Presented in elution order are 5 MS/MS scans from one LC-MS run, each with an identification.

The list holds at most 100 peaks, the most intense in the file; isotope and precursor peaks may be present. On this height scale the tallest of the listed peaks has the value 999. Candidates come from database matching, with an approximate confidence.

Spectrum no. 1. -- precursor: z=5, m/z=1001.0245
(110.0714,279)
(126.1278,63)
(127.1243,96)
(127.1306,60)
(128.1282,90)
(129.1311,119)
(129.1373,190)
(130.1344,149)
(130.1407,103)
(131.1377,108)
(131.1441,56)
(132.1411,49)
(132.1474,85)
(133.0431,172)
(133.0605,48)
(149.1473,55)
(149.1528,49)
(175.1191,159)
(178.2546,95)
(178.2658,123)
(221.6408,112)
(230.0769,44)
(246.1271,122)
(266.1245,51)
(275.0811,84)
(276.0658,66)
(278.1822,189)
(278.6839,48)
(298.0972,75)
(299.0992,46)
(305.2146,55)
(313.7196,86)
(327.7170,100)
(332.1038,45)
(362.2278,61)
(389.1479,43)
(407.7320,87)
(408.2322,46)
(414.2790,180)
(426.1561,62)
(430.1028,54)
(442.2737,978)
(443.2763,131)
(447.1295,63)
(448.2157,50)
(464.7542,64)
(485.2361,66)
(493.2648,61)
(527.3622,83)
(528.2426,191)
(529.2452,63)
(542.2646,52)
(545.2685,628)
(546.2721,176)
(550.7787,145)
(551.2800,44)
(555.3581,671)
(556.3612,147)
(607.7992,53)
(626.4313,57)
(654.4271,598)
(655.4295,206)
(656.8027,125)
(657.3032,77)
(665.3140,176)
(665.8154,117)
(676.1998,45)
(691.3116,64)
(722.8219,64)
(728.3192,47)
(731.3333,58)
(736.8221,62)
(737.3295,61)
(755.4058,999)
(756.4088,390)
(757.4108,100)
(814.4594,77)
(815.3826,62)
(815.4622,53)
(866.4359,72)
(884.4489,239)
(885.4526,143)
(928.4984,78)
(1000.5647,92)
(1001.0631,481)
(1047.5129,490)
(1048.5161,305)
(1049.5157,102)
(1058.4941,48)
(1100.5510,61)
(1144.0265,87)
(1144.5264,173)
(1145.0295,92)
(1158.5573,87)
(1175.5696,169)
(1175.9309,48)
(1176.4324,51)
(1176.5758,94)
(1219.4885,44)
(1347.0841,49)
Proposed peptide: [TMTpro]-HLVC[Carbamidomethyl]NGDNDC[Carbamidomethyl]LDGSDESDC[Carbamidomethyl]EDVRVTEDDC[Carbamidomethyl]HQYEPIPGSER isolated at M+3 0.99
Modified residues: a TMTpro tag on the N-terminus, carbamidomethylation on C4, carbamidomethylation on C10, carbamidomethylation on C19 and carbamidomethylation on C29 | Order not shown by the fragments: C10-D21, V22-H30, P34-I35, G37-E39
Identified fragments:
- 110.0714: Imm-H
- 126.1278: tag reporter
- 127.1243: tag reporter
- 127.1306: tag reporter
- 128.1282: tag reporter
- 129.1311: tag reporter
- 129.1373: tag reporter
- 130.1344: tag reporter
- 130.1407: tag reporter
- 131.1377: tag reporter
- 131.1441: tag reporter
- 132.1411: tag reporter
- 132.1474: tag reporter
- 133.0431: Imm-C(cam)
- 175.1191: y1
- 221.6408: b1^2
- 230.0769: DN internal
- 266.1245: HQ internal
- 275.0811: C[Carbamidomethyl]N internal
- 276.0658: DC[Carbamidomethyl] internal
- 278.1822: b2^2
- 278.6839: b2^2 M+1
- 298.0972: C[Carbamidomethyl]H internal
- 305.2146: whole tag
- 327.7170: b3^2
- 332.1038: C[Carbamidomethyl]NG internal
- 389.1479: DC[Carbamidomethyl]L internal
- 407.7320: b4^2
- 408.2322: b4^2 M+1
- 414.2790: a1
- 426.1561: C[Carbamidomethyl]HQ internal
- 442.2737: b1
- 443.2763: b1 M+1
- 447.1295: C[Carbamidomethyl]NGD internal
- 448.2157: y4
- 464.7542: b5^2
- 493.2648: b6^2
- 527.3622: a2
- 528.2426: y5-17
- 529.2452: y5-17 M+1
- 542.2646: b7-17^2
- 545.2685: y5
- 546.2721: y5 M+1
- 550.7787: b7^2
- 551.2800: b7^2 M+1
- 555.3581: b2
- 556.3612: b2 M+1
- 607.7992: b8^2
- 626.4313: a3
- 654.4271: b3
- 655.4295: b3 M+1
- 656.8027: b9-17^2
- 657.3032: b9-17^2 M+1
- 665.3140: b9^2
- 665.8154: b9^2 M+1
- 728.3192: y12-17^2
- 755.4058: y7
- 756.4088: y7 M+1
- 757.4108: y7 M+2
- 814.4594: b4
- 815.4622: b4 M+1
- 866.4359: y8-18
- 884.4489: y8
- 885.4526: y8 M+1
- 928.4984: b5
- 1047.5129: y9
- 1048.5161: y9 M+1
- 1049.5157: y9 M+2
- 1100.5510: b7
- 1144.0265: y19^2
- 1144.5264: y19^2 M+1
- 1145.0295: y19^2 M+2
- 1175.5696: y10
- 1176.5758: y10 M+1

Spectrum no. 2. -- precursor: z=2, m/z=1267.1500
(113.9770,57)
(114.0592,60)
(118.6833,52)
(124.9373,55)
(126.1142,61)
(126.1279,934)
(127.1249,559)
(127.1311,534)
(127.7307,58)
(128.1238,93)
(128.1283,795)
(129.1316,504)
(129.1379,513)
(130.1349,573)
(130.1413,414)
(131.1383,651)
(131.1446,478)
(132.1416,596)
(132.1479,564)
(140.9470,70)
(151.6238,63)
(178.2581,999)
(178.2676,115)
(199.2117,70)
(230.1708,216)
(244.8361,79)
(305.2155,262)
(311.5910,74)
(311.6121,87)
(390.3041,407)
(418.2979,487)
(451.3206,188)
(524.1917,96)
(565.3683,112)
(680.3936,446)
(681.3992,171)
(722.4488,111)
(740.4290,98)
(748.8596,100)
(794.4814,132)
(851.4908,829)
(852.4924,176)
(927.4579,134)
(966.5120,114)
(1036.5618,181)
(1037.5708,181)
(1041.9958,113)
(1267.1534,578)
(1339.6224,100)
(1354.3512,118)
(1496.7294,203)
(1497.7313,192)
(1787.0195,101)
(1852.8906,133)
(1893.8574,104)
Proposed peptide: [TMTpro]-IFDLQDWSQEDERDK[TMTpro] isolated at M+1 0.99
Modified residues: a TMTpro tag on the N-terminus and a TMTpro tag on K15 | Order not shown by the fragments: L4-D6, W7-E10, R13-D14
Identified fragments:
- 126.1279: tag reporter
- 127.1249: tag reporter
- 127.1311: tag reporter
- 128.1238: tag reporter
- 128.1283: tag reporter
- 129.1316: tag reporter
- 129.1379: tag reporter
- 130.1349: tag reporter
- 130.1413: tag reporter
- 131.1383: tag reporter
- 131.1446: tag reporter
- 132.1416: tag reporter
- 132.1479: tag reporter
- 305.2155: whole tag
- 390.3041: a1
- 418.2979: b1
- 451.3206: y1
- 565.3683: b2
- 680.3936: b3
- 681.3992: b3 M+1
- 722.4488: y3
- 851.4908: y4
- 852.4924: y4 M+1
- 966.5120: y5
- 1036.5618: b6
- 1037.5708: b6 M+1
- 1496.7294: y9
- 1497.7313: y9 M+1
- 1852.8906: y12

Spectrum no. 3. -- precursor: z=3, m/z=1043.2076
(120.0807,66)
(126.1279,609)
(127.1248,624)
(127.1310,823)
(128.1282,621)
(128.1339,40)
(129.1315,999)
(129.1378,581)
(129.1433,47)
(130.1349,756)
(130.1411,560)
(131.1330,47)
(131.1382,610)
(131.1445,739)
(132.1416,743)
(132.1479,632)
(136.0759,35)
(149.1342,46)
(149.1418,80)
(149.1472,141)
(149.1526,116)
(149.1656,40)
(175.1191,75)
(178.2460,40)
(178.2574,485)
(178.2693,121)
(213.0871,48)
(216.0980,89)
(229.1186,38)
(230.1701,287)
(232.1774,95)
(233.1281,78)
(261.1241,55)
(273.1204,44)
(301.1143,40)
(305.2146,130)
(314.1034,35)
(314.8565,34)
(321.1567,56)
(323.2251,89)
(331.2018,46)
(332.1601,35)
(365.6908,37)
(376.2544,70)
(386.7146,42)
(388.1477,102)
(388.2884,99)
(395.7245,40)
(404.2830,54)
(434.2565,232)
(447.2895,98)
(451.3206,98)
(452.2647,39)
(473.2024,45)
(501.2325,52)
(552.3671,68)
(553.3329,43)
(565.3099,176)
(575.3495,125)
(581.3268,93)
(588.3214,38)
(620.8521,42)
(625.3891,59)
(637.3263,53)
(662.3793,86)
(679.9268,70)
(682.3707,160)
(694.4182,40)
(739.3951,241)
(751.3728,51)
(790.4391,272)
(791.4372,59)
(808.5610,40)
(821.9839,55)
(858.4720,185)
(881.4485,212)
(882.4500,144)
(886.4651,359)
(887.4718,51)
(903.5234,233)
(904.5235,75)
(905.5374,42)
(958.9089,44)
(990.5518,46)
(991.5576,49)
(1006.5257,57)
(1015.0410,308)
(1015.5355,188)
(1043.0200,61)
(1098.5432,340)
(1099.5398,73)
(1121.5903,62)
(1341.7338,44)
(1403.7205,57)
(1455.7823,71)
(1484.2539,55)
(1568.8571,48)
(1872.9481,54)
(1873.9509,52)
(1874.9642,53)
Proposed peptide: [TMTpro]-EFTGFPDPYAELNTGK[TMTpro]GEGVAYR isolated at M+1 0.99
Modified residues: a TMTpro tag on the N-terminus and a TMTpro tag on K16 | Order not shown by the fragments: P6-D7, P8-E11, G15-K16, G17-E18, G19-Y22
Identified fragments:
- 120.0807: Imm-F
- 126.1279: tag reporter
- 127.1248: tag reporter
- 127.1310: tag reporter
- 128.1282: tag reporter
- 128.1339: tag reporter
- 129.1315: tag reporter
- 129.1378: tag reporter
- 129.1433: tag reporter
- 130.1349: tag reporter
- 130.1411: tag reporter
- 131.1330: tag reporter
- 131.1382: tag reporter
- 131.1445: tag reporter
- 132.1416: tag reporter
- 132.1479: tag reporter
- 136.0759: Imm-Y
- 175.1191: y1
- 273.1204: NTG internal
- 305.2146: whole tag
- 321.1567: y2-17
- 332.1601: PYA internal
- 434.2565: b1
- 473.2024: PDPY internal
- 553.3329: a2
- 565.3099: y5
- 581.3268: b2
- 620.8521: y9^2
- 662.3793: y10-18^2
- 682.3707: b3
- 739.3951: b4
- 751.3728: y7
- 858.4720: a5
- 886.4651: b5
- 887.4718: b5 M+1
- 1006.5257: y16-17^2
- 1015.0410: y16^2
- 1015.5355: y16^2 M+1
- 1098.5432: b7
- 1099.5398: b7 M+1
- 1341.7338: y10
- 1455.7823: y11
- 1568.8571: y12

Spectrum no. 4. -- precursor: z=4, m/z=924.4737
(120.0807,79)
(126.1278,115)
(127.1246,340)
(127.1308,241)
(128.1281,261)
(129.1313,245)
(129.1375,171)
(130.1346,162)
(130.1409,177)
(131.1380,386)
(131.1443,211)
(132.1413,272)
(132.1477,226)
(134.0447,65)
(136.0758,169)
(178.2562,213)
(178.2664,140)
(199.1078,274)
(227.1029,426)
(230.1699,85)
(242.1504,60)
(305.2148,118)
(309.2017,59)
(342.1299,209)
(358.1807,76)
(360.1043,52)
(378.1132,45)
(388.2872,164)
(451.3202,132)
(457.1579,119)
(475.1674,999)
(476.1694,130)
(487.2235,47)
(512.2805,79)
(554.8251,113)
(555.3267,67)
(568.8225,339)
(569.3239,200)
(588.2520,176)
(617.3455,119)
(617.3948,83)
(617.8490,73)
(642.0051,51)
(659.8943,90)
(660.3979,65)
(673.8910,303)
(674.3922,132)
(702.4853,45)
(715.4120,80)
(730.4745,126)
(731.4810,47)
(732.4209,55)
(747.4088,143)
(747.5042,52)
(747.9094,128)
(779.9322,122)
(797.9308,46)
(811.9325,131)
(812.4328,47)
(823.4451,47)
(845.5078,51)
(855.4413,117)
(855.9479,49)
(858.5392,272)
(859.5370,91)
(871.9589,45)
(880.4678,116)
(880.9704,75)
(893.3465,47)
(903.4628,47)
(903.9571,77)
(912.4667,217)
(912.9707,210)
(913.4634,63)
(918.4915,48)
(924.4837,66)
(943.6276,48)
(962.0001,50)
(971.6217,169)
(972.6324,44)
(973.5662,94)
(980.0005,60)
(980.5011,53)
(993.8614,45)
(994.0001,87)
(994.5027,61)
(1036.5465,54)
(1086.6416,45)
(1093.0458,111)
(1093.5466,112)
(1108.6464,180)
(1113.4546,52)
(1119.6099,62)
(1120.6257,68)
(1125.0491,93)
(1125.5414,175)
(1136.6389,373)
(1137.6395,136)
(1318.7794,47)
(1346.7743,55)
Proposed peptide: [TMTpro]-YREVNGLPIM[Oxidation]ESNYFDPSK[TMTpro]IQLPEDD isolated at M+1 0.99
Modified residues: a TMTpro tag on the N-terminus, oxidation on M10 and a TMTpro tag on K19 | Order not shown by the fragments: Y1-G6, F15-D16, P17-Q21, E24-D26
Identified fragments:
- 120.0807: Imm-F
- 126.1278: tag reporter
- 127.1246: tag reporter
- 127.1308: tag reporter
- 128.1281: tag reporter
- 129.1313: tag reporter
- 129.1375: tag reporter
- 130.1346: tag reporter
- 130.1409: tag reporter
- 131.1380: tag reporter
- 131.1443: tag reporter
- 132.1413: tag reporter
- 132.1477: tag reporter
- 136.0758: Imm-Y
- 199.1078: PE-28 internal
- 227.1029: PE internal
- 242.1504: IQ internal
- 305.2148: whole tag
- 342.1299: PED internal
- 358.1807: PIM[Oxidation] internal
- 360.1043: y3-18
- 378.1132: y3
- 457.1579: y4-18
- 475.1674: y4
- 476.1694: y4 M+1
- 487.2235: PIM[Oxidation]E internal
- 512.2805: b6^2
- 568.8225: b7^2
- 569.3239: b7^2 M+1
- 588.2520: y5
- 617.3455: b8^2
- 617.3948: PSK[TMTpro] internal
- 617.8490: b8^2 M+1
- 673.8910: b9^2
- 674.3922: b9^2 M+1
- 730.4745: PSK[TMTpro]I internal
- 731.4810: PSK[TMTpro]I internal M+1
- 732.4209: DPSK[TMTpro] internal
- 747.4088: b10^2
- 747.9094: b10^2 M+1
- 811.9325: b11^2
- 812.4328: b11^2 M+1
- 855.4413: b12^2
- 855.9479: b12^2 M+1
- 858.5392: PSK[TMTpro]IQ internal
- 859.5370: PSK[TMTpro]IQ internal M+1
- 903.4628: b13-18^2
- 903.9571: b13-17^2
- 912.4667: b13^2
- 912.9707: b13^2 M+1
- 971.6217: PSK[TMTpro]IQL internal
- 972.6324: PSK[TMTpro]IQL internal M+1
- 994.0001: b14^2
- 994.5027: b14^2 M+1
- 1108.6464: a7
- 1119.6099: b7-17
- 1125.0491: b16^2
- 1125.5414: b16^2 M+1
- 1136.6389: b7
- 1137.6395: b7 M+1
- 1318.7794: a9
- 1346.7743: b9

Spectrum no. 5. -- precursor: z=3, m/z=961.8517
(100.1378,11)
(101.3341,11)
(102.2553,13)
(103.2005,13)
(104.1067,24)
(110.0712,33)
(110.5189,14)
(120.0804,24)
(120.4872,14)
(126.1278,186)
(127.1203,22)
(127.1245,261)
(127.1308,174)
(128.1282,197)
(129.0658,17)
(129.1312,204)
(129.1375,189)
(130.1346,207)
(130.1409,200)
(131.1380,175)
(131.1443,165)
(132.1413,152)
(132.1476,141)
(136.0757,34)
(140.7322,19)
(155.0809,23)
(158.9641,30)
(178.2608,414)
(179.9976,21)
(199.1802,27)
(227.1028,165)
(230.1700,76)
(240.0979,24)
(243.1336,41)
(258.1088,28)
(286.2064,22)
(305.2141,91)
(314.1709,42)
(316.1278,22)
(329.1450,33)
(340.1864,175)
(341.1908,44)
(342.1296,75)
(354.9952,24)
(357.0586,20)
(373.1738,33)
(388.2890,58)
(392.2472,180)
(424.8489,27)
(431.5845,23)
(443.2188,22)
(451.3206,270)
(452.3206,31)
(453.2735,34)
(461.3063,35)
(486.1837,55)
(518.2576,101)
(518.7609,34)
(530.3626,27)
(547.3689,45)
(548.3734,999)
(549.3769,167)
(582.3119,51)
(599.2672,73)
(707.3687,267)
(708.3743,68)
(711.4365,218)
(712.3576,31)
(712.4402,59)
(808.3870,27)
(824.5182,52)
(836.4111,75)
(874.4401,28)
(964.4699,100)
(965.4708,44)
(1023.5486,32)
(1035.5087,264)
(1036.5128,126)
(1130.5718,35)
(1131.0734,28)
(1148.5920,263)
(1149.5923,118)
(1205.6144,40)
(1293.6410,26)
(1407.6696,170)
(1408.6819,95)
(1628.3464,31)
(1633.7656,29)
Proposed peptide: [TMTpro]-SPW[Dioxidation]EQAIGSDPELLEALYPK[TMTpro] 0.90
Modified residues: a TMTpro tag on the N-terminus, dioxidation on W3 and a TMTpro tag on K20 | Order not shown by the fragments: P2-W3, S9-D10, P11-E12, L13-A16
Identified fragments:
- 126.1278: tag reporter
- 127.1203: tag reporter
- 127.1245: tag reporter
- 127.1308: tag reporter
- 128.1282: tag reporter
- 129.1312: tag reporter
- 129.1375: tag reporter
- 130.1346: tag reporter
- 130.1409: tag reporter
- 131.1380: tag reporter
- 131.1443: tag reporter
- 132.1413: tag reporter
- 132.1476: tag reporter
- 136.0757: Imm-Y
- 227.1028: PE internal
- 240.0979: EQ-18 internal
- 243.1336: EL internal
- 258.1088: EQ internal
- 305.2141: whole tag
- 314.1709: LEA internal
- 316.1278: PW[Dioxidation] internal
- 329.1450: EQA internal
- 340.1864: PEL internal
- 341.1908: PEL internal M+1
- 342.1296: DPE internal
- 373.1738: IGSD internal
- 392.2472: b1
- 451.3206: y1
- 452.3206: y1 M+1
- 453.2735: PELL internal
- 461.3063: a2
- 530.3626: y2-18
- 548.3734: y2
- 549.3769: y2 M+1
- 582.3119: PELLE internal
- 707.3687: b3
- 708.3743: b3 M+1
- 711.4365: y3
- 712.4402: y3 M+1
- 824.5182: y4
- 836.4111: b4
- 964.4699: b5
- 965.4708: b5 M+1
- 1035.5087: b6
- 1036.5128: b6 M+1
- 1130.5718: b7-18
- 1148.5920: b7
- 1149.5923: b7 M+1
- 1205.6144: b8
- 1407.6696: b10
- 1408.6819: b10 M+1
- 1633.7656: b12

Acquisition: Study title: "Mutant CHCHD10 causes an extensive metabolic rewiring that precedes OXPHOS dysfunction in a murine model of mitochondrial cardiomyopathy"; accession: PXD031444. Source organism: Mus musculus. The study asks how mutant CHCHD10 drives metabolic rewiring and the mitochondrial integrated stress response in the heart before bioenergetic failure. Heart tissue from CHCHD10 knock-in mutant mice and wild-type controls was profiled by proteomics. The sample: material: heart. The peptides come from proteins digested with trypsin. Spectra from Orbitrap Fusion Lumos, fragmentation method HCD.